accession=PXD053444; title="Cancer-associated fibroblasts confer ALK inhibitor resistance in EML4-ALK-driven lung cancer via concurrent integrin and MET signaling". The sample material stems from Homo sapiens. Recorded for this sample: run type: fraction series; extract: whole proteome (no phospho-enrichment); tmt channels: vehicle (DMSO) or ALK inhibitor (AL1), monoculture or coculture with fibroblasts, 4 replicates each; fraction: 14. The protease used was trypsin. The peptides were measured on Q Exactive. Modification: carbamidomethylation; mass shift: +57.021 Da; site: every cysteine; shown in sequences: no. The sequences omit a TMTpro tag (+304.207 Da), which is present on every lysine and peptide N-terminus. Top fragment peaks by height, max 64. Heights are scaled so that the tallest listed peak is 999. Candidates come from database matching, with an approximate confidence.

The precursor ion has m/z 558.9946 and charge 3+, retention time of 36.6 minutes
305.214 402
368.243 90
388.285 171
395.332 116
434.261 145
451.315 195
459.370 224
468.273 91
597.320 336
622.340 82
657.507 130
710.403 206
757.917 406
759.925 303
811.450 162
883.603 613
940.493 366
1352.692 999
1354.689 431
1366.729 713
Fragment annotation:
y1 +K 451.315
y3(2+) +QR 368.243
b1 +Y 468.273
b2 +E 597.320
b3 +I 710.403
b4 +T 811.450
b5 +E 940.493
tag ion 305.214
ID: YEITEQRK (secure, 99%)
Modifications: only the fixed ones; Mass error: +1.3 ppm; Measured neutral mass: 1673.962 Da; Order not shown by the fragments: Q6-R7